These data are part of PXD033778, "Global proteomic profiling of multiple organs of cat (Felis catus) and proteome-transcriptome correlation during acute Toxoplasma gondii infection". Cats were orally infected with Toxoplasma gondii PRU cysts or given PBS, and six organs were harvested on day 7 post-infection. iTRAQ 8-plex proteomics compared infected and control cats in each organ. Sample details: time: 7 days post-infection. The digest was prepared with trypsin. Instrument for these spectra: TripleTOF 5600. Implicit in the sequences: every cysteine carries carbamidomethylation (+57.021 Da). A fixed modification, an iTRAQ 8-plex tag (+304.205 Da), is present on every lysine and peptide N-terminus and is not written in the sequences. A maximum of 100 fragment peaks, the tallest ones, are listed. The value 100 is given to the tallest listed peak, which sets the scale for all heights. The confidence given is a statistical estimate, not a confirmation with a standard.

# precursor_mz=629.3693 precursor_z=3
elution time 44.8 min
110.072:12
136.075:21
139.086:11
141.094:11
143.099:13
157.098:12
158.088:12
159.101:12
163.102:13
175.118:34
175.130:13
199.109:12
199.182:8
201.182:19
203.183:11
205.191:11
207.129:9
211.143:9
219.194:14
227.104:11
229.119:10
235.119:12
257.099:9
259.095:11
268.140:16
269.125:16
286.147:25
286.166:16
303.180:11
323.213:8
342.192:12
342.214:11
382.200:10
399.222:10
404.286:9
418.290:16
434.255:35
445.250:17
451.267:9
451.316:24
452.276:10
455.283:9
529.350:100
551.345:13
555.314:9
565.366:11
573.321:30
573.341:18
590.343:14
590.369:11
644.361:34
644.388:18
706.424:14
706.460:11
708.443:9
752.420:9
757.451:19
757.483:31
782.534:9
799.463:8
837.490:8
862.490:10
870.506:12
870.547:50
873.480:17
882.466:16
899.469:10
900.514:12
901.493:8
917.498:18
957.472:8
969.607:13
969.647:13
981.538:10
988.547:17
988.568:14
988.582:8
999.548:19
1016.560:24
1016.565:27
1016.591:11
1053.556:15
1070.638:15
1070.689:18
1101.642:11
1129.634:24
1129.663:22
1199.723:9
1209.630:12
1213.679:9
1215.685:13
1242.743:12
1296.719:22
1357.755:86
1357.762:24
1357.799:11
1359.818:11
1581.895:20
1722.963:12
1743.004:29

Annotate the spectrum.
- 175.118: y1
- 286.147: y2-NH3
- 303.180: y2
- 434.255: b1
- 455.283: LIDL internal
- 529.350: y4
- 573.321: b2-NH3
- 644.361: y5
- 757.451: y6
- 870.547: y7
- 917.498: b5
- 969.607: y8
- 988.568: a6
- 999.548: b6-NH3
- 1016.565: b6
- 1070.638: y9
- 1129.663: b7
- 1199.723: y10
- 1242.743: b8
- 1357.762: b9

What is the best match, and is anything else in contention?
#1 ERPETVLIDLIQR | high, 99%

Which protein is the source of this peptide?
non-specific serine/threonine protein kinase (TAOK1, A0ABI8ACD2), residues 284 to 296.

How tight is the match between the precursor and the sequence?
We calculate m/z 629.3719, so the error is -4.2 ppm.

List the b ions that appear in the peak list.
b1, b5, b6, b7, b8 and b9.

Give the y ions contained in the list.
y1, y2, y4, y5, y6, y7, y8, y9 and y10.